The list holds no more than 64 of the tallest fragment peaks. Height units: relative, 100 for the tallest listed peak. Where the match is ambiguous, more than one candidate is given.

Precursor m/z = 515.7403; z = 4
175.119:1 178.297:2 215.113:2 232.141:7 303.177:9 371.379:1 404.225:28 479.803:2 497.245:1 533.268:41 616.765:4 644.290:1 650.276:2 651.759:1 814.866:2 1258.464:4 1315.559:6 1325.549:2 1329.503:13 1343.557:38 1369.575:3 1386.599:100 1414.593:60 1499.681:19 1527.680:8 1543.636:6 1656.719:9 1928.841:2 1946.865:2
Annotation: y1 175.12, y2-17 215.11, y2 232.14, y3 303.18, y4 404.23, y5 533.27, a10 1315.56, b10-18 1325.55, b10 1343.56, a11 1386.60, b11 1414.59, a12 1499.68, b12 1527.68, b13 1656.72, y16-18 1928.84, y16 1946.87
Assignment: IDQWLEQYTQAIETAGR with a calcium ion in place of two protons (+37.947 Da) (unlocalised), 90%
Protein: Lymphocyte-specific protein 1 (LSP1, P33241)
Protein positions: 227-243
Organism: Homo sapiens
Neutral mass: 2058.932 Da

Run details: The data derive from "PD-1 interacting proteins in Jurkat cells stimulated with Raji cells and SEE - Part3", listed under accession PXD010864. Sampled organism(s): Homo sapiens. Affinity purification-mass spectrometry of Twin-Strep-tagged PD-1 expressed in Jurkat T cells to define the PD-1 interactome after contact with Raji B cells, with or without PD-L1 and the superantigen SEE. Cells were lysed before or 2 and 5 min after contact, with untagged PD-1 Jurkat cells as specificity controls, in three biological replicates. The runs here are peak lists from data-dependent runs used for spectral library building. Sample details: strain: Jurkat T cells with Raji B cells; material: cell lysate; extract: Strep-Tactin affinity purification of PD-1 complexes. Cleavage enzyme: trypsin. Spectrometer: Orbitrap Fusion Lumos. These are deconvoluted peaks, so an ion of higher charge, the precursor included, can appear at its 1+ m/z.